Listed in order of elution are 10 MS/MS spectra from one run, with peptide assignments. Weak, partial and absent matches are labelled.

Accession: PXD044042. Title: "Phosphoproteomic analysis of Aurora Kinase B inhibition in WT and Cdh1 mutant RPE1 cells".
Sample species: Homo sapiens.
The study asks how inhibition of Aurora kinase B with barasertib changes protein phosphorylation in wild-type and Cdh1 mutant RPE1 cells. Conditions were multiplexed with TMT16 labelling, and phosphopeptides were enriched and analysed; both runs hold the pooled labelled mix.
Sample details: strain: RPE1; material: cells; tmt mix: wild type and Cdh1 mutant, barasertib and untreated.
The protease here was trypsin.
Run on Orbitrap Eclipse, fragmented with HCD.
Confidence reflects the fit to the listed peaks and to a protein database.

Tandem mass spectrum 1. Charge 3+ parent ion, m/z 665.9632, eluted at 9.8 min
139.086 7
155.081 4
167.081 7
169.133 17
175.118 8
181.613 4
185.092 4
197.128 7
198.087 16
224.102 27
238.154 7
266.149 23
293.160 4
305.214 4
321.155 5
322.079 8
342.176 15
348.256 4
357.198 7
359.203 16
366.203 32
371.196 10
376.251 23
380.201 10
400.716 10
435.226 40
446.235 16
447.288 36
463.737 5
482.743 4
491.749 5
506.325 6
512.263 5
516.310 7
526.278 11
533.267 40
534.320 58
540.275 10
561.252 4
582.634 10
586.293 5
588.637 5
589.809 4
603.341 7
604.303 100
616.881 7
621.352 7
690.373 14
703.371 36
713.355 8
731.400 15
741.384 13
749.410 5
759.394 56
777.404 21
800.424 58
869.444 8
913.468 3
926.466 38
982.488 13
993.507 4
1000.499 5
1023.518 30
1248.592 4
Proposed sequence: [+304.2071]-AASSSS[+79.9663]PGS[+79.9663]PVASSPSR
Probability correct: 0.70
Alternative assignments: [+304.2071]-AASSS[+79.9663]SPGS[+79.9663]PVASSPSR [0.25]
Positional isomers that this scan does not fully resolve.
What each peak is, taking the likeliest candidate:
155.081,internal PG
167.081,internal SP-H2O
169.133,internal PV-CO
175.118,y1+
185.092,internal SP
197.128,internal PV
305.214,cleaved tag
322.079,internal S[+79.9663]PG
342.176,y3-NH3+
348.256,a1+
359.203,y3+
376.251,b1+
400.716,y8++
435.226,y9-H3PO4++
446.235,y4+
447.288,b2+
463.737,y10-H3PO4++
506.325,a3+
512.263,y11-H3PO4++
516.310,b3-H2O+
533.267,y5+
534.320,b3+
561.252,y11++
586.293,y6-H2O+
603.341,b4-H2O+
604.303,y6+
621.352,b4+
690.373,b5-H2O+
703.371,y7+
777.404,b6-H3PO4+
800.424,y8+
869.444,y9-H3PO4+
926.466,y10-H3PO4+
1023.518,y11-H3PO4+

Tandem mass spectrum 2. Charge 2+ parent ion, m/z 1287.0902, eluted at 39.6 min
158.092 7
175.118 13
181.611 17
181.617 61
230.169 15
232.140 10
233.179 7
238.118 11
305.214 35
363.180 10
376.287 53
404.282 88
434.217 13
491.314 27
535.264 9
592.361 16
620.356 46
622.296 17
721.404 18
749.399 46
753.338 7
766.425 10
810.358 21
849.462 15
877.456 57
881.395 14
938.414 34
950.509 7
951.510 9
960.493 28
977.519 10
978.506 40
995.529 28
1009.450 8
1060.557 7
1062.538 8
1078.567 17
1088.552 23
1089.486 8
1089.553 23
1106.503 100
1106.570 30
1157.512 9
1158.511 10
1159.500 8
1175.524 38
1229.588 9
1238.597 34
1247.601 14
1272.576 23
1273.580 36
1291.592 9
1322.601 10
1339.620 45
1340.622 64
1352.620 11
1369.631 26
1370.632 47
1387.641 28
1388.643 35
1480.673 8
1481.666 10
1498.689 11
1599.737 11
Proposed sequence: [+304.2071]-VSEEQTQPPS[+79.9663]PAGAGMSTAMGR
Probability correct: 0.99
Alternative assignments: none
Precursor error: +1.4 ppm | Bonds covered: 19 of 21
What each peak is:
158.092,y1-NH3+
175.118,y1+
232.140,y2+
305.214,cleaved tag
363.180,y3+
376.287,a1+
404.282,b1+
434.217,y4+
491.314,b2+
535.264,y5+
592.361,a3+
620.356,b3+
622.296,y6+
721.404,a4+
749.399,b4+
753.338,y7+
810.358,y8+
849.462,a5+
877.456,b5+
881.395,y9+
938.414,y10+
950.509,a6+
960.493,b6-H2O+
978.506,b6+
1009.450,y11+
1078.567,a7+
1088.552,b7-H2O+
1089.486,y12-NH3+
1089.553,b7-H2O+ iso1
1106.503,y12+
1106.570,b7+
1175.524,y13-H3PO4+
1272.576,y14-H3PO4+
1369.631,y15-H3PO4+

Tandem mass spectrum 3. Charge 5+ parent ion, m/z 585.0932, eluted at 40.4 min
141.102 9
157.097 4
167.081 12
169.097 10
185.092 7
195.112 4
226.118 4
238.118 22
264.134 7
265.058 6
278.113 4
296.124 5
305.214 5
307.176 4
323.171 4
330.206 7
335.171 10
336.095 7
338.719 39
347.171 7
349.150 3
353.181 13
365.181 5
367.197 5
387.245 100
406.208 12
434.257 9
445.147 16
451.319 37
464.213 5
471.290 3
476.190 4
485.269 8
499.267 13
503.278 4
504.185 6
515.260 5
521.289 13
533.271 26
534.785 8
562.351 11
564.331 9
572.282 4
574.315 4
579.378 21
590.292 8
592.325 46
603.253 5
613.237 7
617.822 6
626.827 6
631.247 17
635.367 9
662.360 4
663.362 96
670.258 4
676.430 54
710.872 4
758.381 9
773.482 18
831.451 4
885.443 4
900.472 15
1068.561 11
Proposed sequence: [+304.2071]-ESAAPAS[+79.9663]PAPSPAPS[+79.9663]PTPAPPQK[+304.2071]
Probability correct: 0.60
Alternative assignments: [+304.2071]-ESAAPAS[+79.9663]PAPSPAPSPT[+79.9663]PAPPQK[+304.2071] [0.35]; [+304.2071]-ESAAPAS[+79.9663]PAPS[+79.9663]PAPSPTPAPPQK[+304.2071] [0.05]
Positional isomers that this scan does not fully resolve.
What each peak is, taking the likeliest candidate:
141.102,internal AP-CO
157.097,internal PS-CO
167.081,internal PS-H2O
169.097,internal AP
185.092,internal PS
195.112,internal PP
226.118,internal PQ
265.058,internal S[+79.9663]P
305.214,cleaved tag
323.171,internal PPQ
330.206,y3-NH3++
336.095,internal PAS[+79.9663]
338.719,y3++
353.181,internal PAPS
367.197,internal PTPA
387.245,y4++
434.257,b1+
451.319,y1+
471.290,y6++
503.278,b2-H2O+
504.185,internal PAS[+79.9663]PA
521.289,b2+
562.351,y2-NH3+
564.331,a3+
574.315,b3-H2O+
579.378,y2+
592.325,b3+
631.247,internal PAPS[+79.9663]PT
635.367,a4+
663.362,b4+
676.430,y3+
773.482,y4+
831.451,b6+
900.472,b7-H3PO4+
1068.561,b9-H3PO4+

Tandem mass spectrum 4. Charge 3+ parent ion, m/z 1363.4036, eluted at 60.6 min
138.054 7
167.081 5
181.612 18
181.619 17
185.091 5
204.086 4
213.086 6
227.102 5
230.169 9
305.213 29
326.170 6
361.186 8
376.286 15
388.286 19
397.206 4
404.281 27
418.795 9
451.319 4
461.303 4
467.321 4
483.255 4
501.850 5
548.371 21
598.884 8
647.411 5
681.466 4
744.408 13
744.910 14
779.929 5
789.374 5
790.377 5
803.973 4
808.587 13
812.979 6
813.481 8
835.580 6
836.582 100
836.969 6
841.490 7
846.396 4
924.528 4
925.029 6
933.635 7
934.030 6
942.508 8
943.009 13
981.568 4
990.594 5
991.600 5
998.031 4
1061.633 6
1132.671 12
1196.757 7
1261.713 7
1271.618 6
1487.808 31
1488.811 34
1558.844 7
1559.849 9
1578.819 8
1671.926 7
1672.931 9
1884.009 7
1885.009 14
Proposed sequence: [+304.2071]-VK[+304.2071]PPPS[+79.9663]PTTEGPSLQPDLAPEEAAGTQRPK[+304.2071]
Probability correct: 0.98
Alternative assignments: none
Precursor error: +1.9 ppm | Bonds covered: 13 of 29
What each peak is:
167.081,internal PS-H2O
185.091,internal PS
213.086,internal PD
227.102,internal PE
305.213,cleaved tag
326.170,internal PDL
376.286,a1+
397.206,internal PDLA
404.281,b1+
418.795,b2++
451.319,y1+
467.321,b3++
548.371,y2+
598.884,b6-H3PO4++
647.411,b7-H3PO4++
744.408,y11++
744.910,y11++ iso1
779.929,y12++
808.587,a2+
812.979,b10-H3PO4++
813.481,b10-H3PO4++ iso1
836.582,b2+
841.490,b11-H3PO4++
933.635,b3+
942.508,y15++
943.009,y15++ iso1
990.594,y6+
991.600,y6+ iso1
998.031,y16-NH3++
1061.633,y7+
1132.671,y8+
1196.757,b6-H3PO4+
1261.713,y9+
1487.808,y11+
1488.811,y11+ iso1
1558.844,y12+
1559.849,y12+ iso1
1671.926,y13+
1672.931,y13+ iso1
1884.009,y15+
1885.009,y15+ iso1

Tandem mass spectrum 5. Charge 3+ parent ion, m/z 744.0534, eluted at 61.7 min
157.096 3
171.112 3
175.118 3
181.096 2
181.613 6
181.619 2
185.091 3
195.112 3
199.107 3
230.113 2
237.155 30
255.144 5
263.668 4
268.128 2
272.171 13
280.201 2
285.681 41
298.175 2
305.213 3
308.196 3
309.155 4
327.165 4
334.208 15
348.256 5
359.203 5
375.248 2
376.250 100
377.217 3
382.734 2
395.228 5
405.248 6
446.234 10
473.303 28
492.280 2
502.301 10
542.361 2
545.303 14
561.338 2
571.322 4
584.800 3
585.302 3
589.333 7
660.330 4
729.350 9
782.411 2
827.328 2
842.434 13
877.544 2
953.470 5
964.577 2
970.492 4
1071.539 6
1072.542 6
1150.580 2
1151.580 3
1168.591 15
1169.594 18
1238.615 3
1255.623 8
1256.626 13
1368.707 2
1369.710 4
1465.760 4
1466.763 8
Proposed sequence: [+304.2071]-APPPPISPTQLS[+79.9663]DVSSPR
Probability correct: 0.99
Alternative assignments: none
Precursor error: +0.7 ppm | Bonds covered: 11 of 17
What each peak is:
157.096,internal SP-CO
171.112,internal PT-CO
175.118,y1+
181.096,internal PT-H2O
185.091,internal SP
195.112,internal PP
199.107,internal PT
230.113,internal TQ
255.144,y2-NH3+
272.171,y2+
298.175,internal PIS
305.213,cleaved tag
308.196,internal PPI
309.155,internal PTQ-H2O
327.165,internal PTQ
348.256,a1+
359.203,y3+
376.250,b1+
395.228,internal PPIS
405.248,internal PPPI
446.234,y4+
473.303,b2+
492.280,internal PPPIS
502.301,internal PPPPI
542.361,a3+
545.303,y5+
584.800,y11-H3PO4++
585.302,y11-H3PO4++ iso1
589.333,internal PPPPIS
660.330,y6+
729.350,y7-H3PO4+
827.328,y7+
842.434,y8-H3PO4+
877.544,b6+
964.577,b7+
970.492,y9-H3PO4+
1071.539,y10-H3PO4+
1072.542,y10-H3PO4+ iso1
1168.591,y11-H3PO4+
1169.594,y11-H3PO4+ iso1
1255.623,y12-H3PO4+
1368.707,y13-H3PO4+
1465.760,y14-H3PO4+

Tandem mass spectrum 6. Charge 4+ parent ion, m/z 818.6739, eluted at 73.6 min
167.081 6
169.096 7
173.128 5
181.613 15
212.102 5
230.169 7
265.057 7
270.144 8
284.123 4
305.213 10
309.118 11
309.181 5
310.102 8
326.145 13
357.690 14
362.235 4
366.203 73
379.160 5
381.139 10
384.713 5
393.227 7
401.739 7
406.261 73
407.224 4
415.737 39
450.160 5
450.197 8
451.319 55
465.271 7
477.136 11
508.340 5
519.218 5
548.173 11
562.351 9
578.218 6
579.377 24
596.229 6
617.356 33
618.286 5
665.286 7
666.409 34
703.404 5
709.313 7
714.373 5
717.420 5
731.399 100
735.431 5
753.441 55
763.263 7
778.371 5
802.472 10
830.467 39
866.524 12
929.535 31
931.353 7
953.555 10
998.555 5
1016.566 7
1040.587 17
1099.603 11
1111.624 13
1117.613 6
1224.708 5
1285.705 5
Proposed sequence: [+304.2071]-TPNNVVSTPAPS[+79.9663]PDASQLASSLSSQK[+304.2071]
Probability correct: 0.85
Alternative assignments: [+304.2071]-TPNNVVSTPAPSPDAS[+79.9663]QLASSLSSQK[+304.2071] [0.15]
Positional isomers that this scan does not fully resolve.
Precursor error: +1.1 ppm | Bonds covered: 17 of 25
What each peak is, taking the likeliest candidate:
169.096,internal PA
212.102,internal PN
265.057,internal PS[+79.9663]
270.144,internal TPA
284.123,internal PDA
305.213,cleaved tag
326.145,internal PNN
406.261,b1+
451.319,y1+
477.136,internal PS[+79.9663]PD
548.173,internal PS[+79.9663]PDA
562.351,y2-NH3+
579.377,y2+
617.356,b3+
666.409,y3+
703.404,a4+
714.373,b4-NH3+
731.399,b4+
735.431,y4-H2O+
753.441,y4+
802.472,a5+
830.467,b5+
866.524,y5+
929.535,b6+
953.555,y6+
998.555,b7-H2O+
1016.566,b7+
1040.587,y7+
1099.603,b8-H2O+
1111.624,y8+
1117.613,b8+
1224.708,y9+
1285.705,b10+

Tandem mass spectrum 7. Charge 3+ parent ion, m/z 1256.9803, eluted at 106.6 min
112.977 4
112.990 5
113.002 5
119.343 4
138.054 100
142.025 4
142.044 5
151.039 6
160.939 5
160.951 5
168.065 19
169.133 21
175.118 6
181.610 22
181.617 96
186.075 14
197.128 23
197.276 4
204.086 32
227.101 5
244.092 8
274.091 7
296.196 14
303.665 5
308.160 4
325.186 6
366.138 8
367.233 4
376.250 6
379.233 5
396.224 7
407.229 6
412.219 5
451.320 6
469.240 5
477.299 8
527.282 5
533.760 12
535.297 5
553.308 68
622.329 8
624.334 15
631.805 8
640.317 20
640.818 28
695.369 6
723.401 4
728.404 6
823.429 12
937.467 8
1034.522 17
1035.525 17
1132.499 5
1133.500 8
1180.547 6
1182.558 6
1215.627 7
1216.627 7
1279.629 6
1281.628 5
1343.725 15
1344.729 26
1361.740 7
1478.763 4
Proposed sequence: [+304.2071]-ATM[+15.9949]AQNENVVVQPVVAENIPVIPLSDS[+79.9663]PPPSR
Probability correct: 0.85
Alternative assignments: something unlisted [0.15]
Precursor error: +1.6 ppm | Bonds covered: 11 of 31
What each peak is:
175.118,y1+
296.196,internal PVV
325.186,internal VQP
367.233,internal PVVA
376.250,b1+
469.240,y9-H3PO4++
477.299,b2+
535.297,y5-H2O+
553.308,y5+
622.329,y6-H3PO4+
624.334,b3+
695.369,b4+
823.429,b5+
937.467,b6+
1034.522,y10-H3PO4+
1035.525,y10-H3PO4+ iso1
1132.499,y10+
1180.547,b8+
1215.627,b9-CH4SO+
1216.627,b9-CH4SO+ iso1
1279.629,b9+
1343.725,y13-H3PO4+

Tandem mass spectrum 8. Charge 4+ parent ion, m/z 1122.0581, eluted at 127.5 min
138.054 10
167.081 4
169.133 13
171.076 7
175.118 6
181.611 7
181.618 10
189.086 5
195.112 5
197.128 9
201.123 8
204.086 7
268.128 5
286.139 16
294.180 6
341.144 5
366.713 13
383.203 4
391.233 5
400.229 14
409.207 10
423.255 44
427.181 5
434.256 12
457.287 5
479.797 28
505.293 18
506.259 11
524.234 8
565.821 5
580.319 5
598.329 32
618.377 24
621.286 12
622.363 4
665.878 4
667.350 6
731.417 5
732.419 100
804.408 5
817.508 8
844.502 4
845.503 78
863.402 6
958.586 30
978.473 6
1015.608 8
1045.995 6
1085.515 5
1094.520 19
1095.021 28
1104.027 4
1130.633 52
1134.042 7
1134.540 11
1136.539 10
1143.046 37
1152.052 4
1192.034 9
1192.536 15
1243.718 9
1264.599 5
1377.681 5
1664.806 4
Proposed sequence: [+304.2071]-EALNIIGDISTSTVSTPVPPPVDDTWLQSASSHS[+79.9663]PTPQR
Probability correct: 0.95
Alternative assignments: none
Precursor error: -0.9 ppm | Bonds covered: 13 of 38
What each peak is:
169.133,internal PV-CO
171.076,internal ST-H2O
175.118,y1+
189.086,internal ST
195.112,internal PP
197.128,internal PV
201.123,internal IS
286.139,internal IGD
294.180,internal PVP
383.203,y3-NH3+
391.233,internal PVPP
400.229,y3+
409.207,internal PPVD
427.181,internal PVDD
434.256,b1+
505.293,b2+
506.259,internal PPPVD
524.234,internal PPVDD
580.319,y5-H2O+
598.329,y5+
618.377,b3+
621.286,internal PPPVDD
667.350,y6-H3PO4+
732.419,b4+
804.408,y7-H3PO4+
817.508,a5+
845.503,b5+
958.586,b6+
978.473,y9-H3PO4+
1015.608,b7+
1045.995,y19-H3PO4++
1094.520,y20-H3PO4++
1095.021,y20-H3PO4++ iso1
1130.633,b8+
1136.539,y11-H3PO4+
1143.046,y21-H3PO4++
1192.034,y21++
1192.536,y21++ iso1
1243.718,b9+
1264.599,y12-H3PO4+
1377.681,y13-H3PO4+
1664.806,y15-H3PO4+

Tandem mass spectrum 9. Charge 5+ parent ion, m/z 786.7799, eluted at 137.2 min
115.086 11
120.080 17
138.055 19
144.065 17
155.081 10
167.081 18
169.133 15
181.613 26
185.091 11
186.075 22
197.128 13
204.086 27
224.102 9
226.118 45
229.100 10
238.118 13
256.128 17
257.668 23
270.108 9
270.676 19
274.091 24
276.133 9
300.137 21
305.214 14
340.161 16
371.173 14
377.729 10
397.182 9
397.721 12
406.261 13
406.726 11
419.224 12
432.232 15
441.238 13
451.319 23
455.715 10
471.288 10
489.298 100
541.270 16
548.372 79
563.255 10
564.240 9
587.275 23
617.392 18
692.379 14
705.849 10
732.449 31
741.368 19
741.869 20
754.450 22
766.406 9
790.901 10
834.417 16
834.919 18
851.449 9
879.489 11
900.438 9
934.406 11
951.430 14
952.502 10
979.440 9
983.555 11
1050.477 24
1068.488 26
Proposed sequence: [+304.2071]-TT[+79.9663]PPESAPQNGPSPMAALMSVADTLGTAHS[+79.9663]PK[+304.2071]
Probability correct: 0.90
Alternative assignments: none
Precursor error: -0.2 ppm | Bonds covered: 10 of 31
What each peak is:
238.118,internal SAP-H2O
256.128,internal SAP
300.137,internal PMA
305.214,cleaved tag
340.161,internal PQN
371.173,internal PMAA
377.729,y4-H3PO4++
397.182,internal PQNG
406.261,b1+
451.319,y1+
489.298,b2-H3PO4+
541.270,y7++
548.372,y2+
587.275,b2+
617.392,y3-H3PO4+
692.379,y11-H3PO4++
705.849,y10++
741.368,y11++
741.869,y11++ iso1
754.450,y4-H3PO4+
790.901,y12++
834.417,y13++
834.919,y13++ iso1
979.440,b6-H2O+
983.555,y7-H3PO4+
1050.477,b7-H2O+
1068.488,b7+

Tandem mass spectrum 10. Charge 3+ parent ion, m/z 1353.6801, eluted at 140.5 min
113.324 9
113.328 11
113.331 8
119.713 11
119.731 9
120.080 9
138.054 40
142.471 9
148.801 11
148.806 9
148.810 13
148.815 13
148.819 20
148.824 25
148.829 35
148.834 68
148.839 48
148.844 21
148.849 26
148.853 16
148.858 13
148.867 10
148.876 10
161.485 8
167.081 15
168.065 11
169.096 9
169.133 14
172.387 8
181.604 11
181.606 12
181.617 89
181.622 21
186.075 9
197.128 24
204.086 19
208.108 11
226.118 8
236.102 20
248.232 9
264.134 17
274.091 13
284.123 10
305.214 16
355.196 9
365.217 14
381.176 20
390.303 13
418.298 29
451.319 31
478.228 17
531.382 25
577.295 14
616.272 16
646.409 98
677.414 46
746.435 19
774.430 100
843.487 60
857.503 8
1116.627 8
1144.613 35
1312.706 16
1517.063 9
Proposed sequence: [+304.2071]-ILDPNTGEPAPVLSS[+79.9663]PPPADVSTFLAFPS[+79.9663]PEK[+304.2071]
Probability correct: 0.50
Alternative assignments: [+304.2071]-ILDPNTGEPAPVLSSPPPADVS[+79.9663]TFLAFPS[+79.9663]PEK[+304.2071] [0.20]; [+304.2071]-ILDPNTGEPAPVLS[+79.9663]SPPPADVSTFLAFPS[+79.9663]PEK[+304.2071] [0.10]; [+304.2071]-ILDPNTGEPAPVLSSPPPADVST[+79.9663]FLAFPS[+79.9663]PEK[+304.2071] [0.10]
Positional isomers that this scan does not fully resolve.
What each peak is, taking the likeliest candidate:
120.080,immonium F
284.123,internal GEP
305.214,cleaved tag
365.217,internal PAPV
381.176,internal PPAD
390.303,a1+
418.298,b1+
451.319,y1+
478.228,internal PPPAD
531.382,b2+
577.295,internal PPPADV
646.409,b3+
677.414,y3+
746.435,y4-H3PO4+
843.487,y5-H3PO4+
857.503,b5+
1116.627,a8+
1144.613,b8+
1312.706,b10+